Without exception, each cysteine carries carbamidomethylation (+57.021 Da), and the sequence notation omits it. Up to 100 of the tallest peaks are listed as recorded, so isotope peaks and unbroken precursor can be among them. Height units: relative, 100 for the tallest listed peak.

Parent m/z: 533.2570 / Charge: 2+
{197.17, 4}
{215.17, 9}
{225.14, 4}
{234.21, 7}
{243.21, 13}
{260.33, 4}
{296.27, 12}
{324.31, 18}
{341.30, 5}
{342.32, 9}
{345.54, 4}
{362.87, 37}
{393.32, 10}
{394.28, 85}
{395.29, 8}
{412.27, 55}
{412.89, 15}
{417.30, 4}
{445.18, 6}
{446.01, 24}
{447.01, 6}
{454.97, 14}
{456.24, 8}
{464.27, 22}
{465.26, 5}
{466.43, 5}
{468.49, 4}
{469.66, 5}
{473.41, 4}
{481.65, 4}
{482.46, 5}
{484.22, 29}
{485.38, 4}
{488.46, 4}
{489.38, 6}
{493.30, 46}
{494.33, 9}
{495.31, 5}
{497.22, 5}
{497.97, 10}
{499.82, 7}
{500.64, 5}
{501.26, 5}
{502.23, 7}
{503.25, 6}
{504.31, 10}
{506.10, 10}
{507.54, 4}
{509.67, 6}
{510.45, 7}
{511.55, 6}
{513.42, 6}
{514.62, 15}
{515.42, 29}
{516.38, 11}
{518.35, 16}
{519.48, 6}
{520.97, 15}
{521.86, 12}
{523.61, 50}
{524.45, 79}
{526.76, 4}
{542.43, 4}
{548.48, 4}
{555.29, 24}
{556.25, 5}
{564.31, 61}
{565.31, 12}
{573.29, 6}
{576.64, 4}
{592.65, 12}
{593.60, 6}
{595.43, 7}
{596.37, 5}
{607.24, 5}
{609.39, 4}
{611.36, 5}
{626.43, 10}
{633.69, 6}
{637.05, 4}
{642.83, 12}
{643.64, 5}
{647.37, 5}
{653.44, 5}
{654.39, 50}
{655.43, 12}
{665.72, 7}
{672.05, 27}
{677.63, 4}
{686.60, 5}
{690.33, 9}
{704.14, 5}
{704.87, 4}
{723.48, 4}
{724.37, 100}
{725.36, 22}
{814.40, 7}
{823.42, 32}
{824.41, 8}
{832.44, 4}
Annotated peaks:
234.21 y2 +SK
394.28 y3 +C
493.30 y4 +V
564.31 y5 +A
724.37 y6 +C
362.87 y6++
823.42 y7 +V
412.27 y7++
243.21 b2 +EL
342.32 b3 +V
502.23 b4 +C
573.29 b5 +A
832.44 b7 +VC
225.14 b2-H2O
324.31 b3-H2O
484.22 b4-H2O
555.29 b5-H2O
654.39 b6-H2O
814.40 b7-H2O
215.17 a2
524.45 p-H2O++
395.29 y3 iso1
485.38 b4-H2O iso1
494.33 y4 iso1
556.25 b5-H2O iso1
565.31 y5 iso1
655.43 b6-H2O iso1
725.36 y6 iso1
824.41 y7 iso1
What it could be:
- ELVCAVCSK: 0.98
Modifications: only the fixed ones
Formula: C43H76N12O15S2
Calculated monoisotopic mass: 1064.4995 Da
Error: -0.0 ppm
Explained intensity: 56%
Measured neutral mass: 1064.499 Da

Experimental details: Species sampled: Magallana gigas. Recorded for this sample: material: gill mitochondria; extract: phosphoprotein-enriched mitochondrial proteins. The digesting enzyme was trypsin. Expect fragment mass errors of up to 0.5 m/z.